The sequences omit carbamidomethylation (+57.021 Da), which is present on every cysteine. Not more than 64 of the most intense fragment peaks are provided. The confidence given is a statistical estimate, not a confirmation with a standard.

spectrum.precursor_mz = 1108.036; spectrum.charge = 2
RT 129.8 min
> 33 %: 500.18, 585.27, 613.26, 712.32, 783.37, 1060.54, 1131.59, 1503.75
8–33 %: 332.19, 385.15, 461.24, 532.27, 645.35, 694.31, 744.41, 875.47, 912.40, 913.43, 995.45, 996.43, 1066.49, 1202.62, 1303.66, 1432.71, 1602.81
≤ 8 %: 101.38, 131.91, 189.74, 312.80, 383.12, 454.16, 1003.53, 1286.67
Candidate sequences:
1. [Gln->pyro-Glu]-QSWDIVAETAAGQMVLAEGGAK, 0.99
Modifications: cyclisation to pyroglutamate on the N-terminus; Monoisotopic mass: 2214.0627 Da; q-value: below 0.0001; Measured neutral mass: 2214.057 Da; Residues whose order the peaks leave open: Q1-W3, G19-K22
What each peak is: y(4)+ at 332.19; b(3)+ at 385.15; y(5)+ at 461.24; b(4)+ at 500.18; y(6)+ at 532.27; a(5)+ at 585.27; b(5)+ at 613.26; y(7)+ at 645.35; b(6)-H2O+ at 694.31; b(6)+ at 712.32; y(8)+ at 744.41; b(7)+ at 783.37; y(9)+ at 875.47; b(8)+ at 912.40; b(9)-H2O+ at 995.45; b(9)-NH3+ at 996.43; y(10)+ at 1003.53; y(11)+ at 1060.54; b(10)-H2O+ at 1066.49; y(12)+ at 1131.59; y(13)+ at 1202.62; y(14)+ at 1303.66; y(15)+ at 1432.71; y(16)+ at 1503.75; y(17)+ at 1602.81

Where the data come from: Protein digestion was performed with trypsin. Recorded with HCD fragmentation (instrument: Orbitrap Exploris 480).